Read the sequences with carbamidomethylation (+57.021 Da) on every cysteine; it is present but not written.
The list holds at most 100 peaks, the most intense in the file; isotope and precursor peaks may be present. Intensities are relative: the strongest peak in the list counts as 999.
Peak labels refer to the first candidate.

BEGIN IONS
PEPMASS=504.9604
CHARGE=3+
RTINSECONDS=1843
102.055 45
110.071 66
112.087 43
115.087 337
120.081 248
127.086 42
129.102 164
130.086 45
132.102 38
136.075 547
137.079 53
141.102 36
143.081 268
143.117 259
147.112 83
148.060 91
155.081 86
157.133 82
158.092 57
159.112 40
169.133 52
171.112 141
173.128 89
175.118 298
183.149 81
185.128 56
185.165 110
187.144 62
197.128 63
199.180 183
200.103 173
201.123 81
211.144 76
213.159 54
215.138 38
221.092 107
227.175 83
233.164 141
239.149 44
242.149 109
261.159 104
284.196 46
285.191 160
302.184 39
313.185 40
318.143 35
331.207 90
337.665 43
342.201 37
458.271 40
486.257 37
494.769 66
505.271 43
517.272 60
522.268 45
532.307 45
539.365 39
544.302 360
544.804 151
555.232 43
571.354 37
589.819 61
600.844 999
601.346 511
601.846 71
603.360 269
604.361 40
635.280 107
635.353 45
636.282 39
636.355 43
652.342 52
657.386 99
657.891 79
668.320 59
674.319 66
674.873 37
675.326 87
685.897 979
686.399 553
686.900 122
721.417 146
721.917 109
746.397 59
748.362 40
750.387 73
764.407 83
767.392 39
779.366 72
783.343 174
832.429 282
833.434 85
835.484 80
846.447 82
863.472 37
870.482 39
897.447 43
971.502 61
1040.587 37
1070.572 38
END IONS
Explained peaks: y_11^2+ 600.844, y_13^2+ 685.897, y_13^2+ M+1 686.399, y_11^2+ M+1 601.346, y_10^2+ 544.302, a_2 115.087, y_1 175.118, y_8 832.429, b_2 143.081, internal GI-28 143.117, immonium F 120.081, internal IL-28 199.180, b_3 200.103, a_4 285.191, y_10^2+ M+1 544.804, y_14^2+ 721.417, internal GI 171.112, y_13^2+ M+2 686.900, internal LV-28 185.165, internal AGI 242.149, y_14^2+ M+1 721.917, y_12^2+ 657.386, y_3 331.207, y_8 M+1 833.434, internal IL 227.175, y_12^2+ M+1 657.891, y_11^2+ M+2 601.846, y_9^2+ 494.769, y_9-17 971.502, y_5 517.272, y_1-17 158.092, internal LV 213.159, internal GIL 284.196, immonium E 102.055, immonium R-17 112.087, b_4 313.185, y_10-17 1070.572, y_9-17^2+ 486.257
Candidate peptides:
  AAGILVRPFAGEGVR (prob. 99%)
Elemental formula: C68H113N21O18
Calculated mass: 1511.8572 Da
Mass error: +1.4 ppm
Explained intensity: 62%
Backbone bonds with an ion: 10 of 14
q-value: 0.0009
Precursor neutral mass: 1511.859 Da
Residues the ladder does not order: P8-A10, G11-E12, G13-V14

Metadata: The sample: organism: Homo sapiens; material: ancient dental calculus; protein fraction: insoluble (GuHCl). Digestion: trypsin.